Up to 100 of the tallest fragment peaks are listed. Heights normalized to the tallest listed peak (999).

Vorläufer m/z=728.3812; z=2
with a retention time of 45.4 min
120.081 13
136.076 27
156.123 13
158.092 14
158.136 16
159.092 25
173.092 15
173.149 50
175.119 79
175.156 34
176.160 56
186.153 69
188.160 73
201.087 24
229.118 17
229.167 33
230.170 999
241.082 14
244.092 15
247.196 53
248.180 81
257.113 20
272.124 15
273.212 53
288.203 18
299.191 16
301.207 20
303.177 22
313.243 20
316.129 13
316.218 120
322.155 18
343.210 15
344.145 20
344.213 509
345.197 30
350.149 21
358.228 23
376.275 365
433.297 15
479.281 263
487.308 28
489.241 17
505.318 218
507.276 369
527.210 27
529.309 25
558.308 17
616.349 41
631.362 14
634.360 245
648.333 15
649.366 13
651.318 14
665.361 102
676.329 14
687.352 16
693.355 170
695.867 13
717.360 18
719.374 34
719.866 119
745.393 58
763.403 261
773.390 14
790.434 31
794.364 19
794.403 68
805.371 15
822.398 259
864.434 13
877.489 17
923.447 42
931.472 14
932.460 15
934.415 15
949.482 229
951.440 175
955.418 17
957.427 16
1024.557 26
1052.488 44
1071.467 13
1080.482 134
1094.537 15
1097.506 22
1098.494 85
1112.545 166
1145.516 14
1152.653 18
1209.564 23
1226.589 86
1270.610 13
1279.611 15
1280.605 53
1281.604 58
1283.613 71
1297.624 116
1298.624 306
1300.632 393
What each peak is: 376.275 y1, 505.318 y2, 634.360 y3, 763.403 y4, 949.482 y5, 1112.545 y6, 344.213 b1, 507.276 b2, 693.355 b3, 822.398 b4, 951.440 b5, 1080.482 b6, 487.308 y2-H2O, 616.349 y3-H2O, 745.393 y4-H2O, 931.472 y5-H2O, 932.460 y5-NH3, 1094.537 y6-H2O, 676.329 b3-NH3, 805.371 b4-NH3, 934.415 b5-NH3, 316.218 a1, 479.281 a2, 665.361 a3, 794.403 a4, 923.447 a5, 1052.488 a6, 719.374 precursor-H2O++, 719.866 precursor-NH3++, 316.129 WE internal, 322.155 YW-CO internal, 350.149 YW internal, 136.076 Y immonium, 159.092 W immonium, 230.170 cleaved tag
Match: [TMT6plex]-NYWEEEK[TMT6plex] (0.99)
Modified residues: a TMT 6/10/11-plex tag on the N-terminus and a TMT 6/10/11-plex tag on K7 | Calculated mass: 1454.7447 Da | Backbone bonds with an ion: 6 of 6 | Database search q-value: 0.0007 | Measured neutral mass: 1454.748 Da | Residues whose order the peaks leave open: none

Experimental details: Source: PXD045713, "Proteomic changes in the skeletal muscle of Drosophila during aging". The sample originates from Drosophila melanogaster. Sample details: run type: fraction series; strain: w1118; material: thorax (skeletal muscle), male; mixed conditions: age 1 week and 8 weeks; fraction: 7. Digestion of the proteins employed trypsin. Fragmentation: HCD; instrument: Orbitrap Fusion.